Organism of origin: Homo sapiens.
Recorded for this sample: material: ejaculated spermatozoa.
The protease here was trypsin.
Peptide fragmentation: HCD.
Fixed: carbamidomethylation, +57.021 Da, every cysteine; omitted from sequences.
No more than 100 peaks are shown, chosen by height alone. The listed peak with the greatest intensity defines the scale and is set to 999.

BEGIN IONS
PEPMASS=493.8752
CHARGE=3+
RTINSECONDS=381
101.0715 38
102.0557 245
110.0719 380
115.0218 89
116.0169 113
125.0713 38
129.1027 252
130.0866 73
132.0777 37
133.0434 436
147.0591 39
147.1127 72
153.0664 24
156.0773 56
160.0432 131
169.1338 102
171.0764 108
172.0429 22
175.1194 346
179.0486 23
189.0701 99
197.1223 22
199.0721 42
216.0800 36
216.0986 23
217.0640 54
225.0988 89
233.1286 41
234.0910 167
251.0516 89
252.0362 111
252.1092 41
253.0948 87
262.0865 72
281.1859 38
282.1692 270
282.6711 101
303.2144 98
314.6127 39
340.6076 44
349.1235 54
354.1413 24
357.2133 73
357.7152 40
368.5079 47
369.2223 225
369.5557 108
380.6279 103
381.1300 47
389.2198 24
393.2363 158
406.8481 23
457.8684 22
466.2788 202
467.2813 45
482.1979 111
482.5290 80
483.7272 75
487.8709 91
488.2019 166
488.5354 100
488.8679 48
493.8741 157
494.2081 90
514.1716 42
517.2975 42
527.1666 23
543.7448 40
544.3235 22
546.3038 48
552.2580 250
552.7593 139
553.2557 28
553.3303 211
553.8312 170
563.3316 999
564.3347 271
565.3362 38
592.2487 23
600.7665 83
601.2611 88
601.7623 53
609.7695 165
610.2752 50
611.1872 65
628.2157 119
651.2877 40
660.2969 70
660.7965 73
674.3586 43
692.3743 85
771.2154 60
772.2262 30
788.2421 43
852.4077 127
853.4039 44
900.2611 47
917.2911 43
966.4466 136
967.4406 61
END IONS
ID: CTDHNCEPYKR - almost certain, 99%
PTMs: only the fixed ones
Intensity explained: 67%
Bond coverage: 10 of 10
Protein: Zona pellucida-binding protein 1 (ZPBP, Q9BS86)
Location: 248-258
Taxon: Homo sapiens
Observed mass: 1478.604 Da
Order not shown by the fragments: none
Matched peaks:
175.1194 y1
303.2144 y2
466.2788 y3
563.3316 y4
282.1692 y4^2
692.3743 y5
852.4077 y6
966.4466 y7
483.7272 y7^2
552.2580 y8^2
368.5079 y8^3
609.7695 y9^2
406.8481 y9^3
660.2969 y10^2
262.0865 b2
514.1716 b4
628.2157 b5
314.6127 b5^2
788.2421 b6
917.2911 b7
546.3038 y4-NH3
674.3586 y5-H2O
543.7448 y8-NH3^2
600.7665 y9-H2O^2
601.2611 y9-NH3^2
651.2877 y10-H2O^2
611.1872 b5-NH3
771.2154 b6-NH3
900.2611 b7-NH3
133.0434 a1
234.0910 a2
487.8709 prec-H2O^3
488.2019 prec-NH3^3
493.8741 prec^3
225.0988 int DH-CO
252.1092 int HN
253.0948 int DH
354.1413 int TDH
389.2198 int PYK
527.1666 int DHNC
102.0557 immonium E
110.0719 immonium H
282.6711 y4^2 isotope
467.2813 y3 isotope
488.5354 prec-NH3^3 isotope
488.8679 prec-NH3^3 2nd isotope
494.2081 prec^3 isotope
552.7593 y8^2 isotope
553.2557 y8^2 2nd isotope
564.3347 y4 isotope
565.3362 y4 2nd isotope
601.7623 y9-NH3^2 isotope
610.2752 y9^2 isotope
660.7965 y10^2 isotope
853.4039 y6 isotope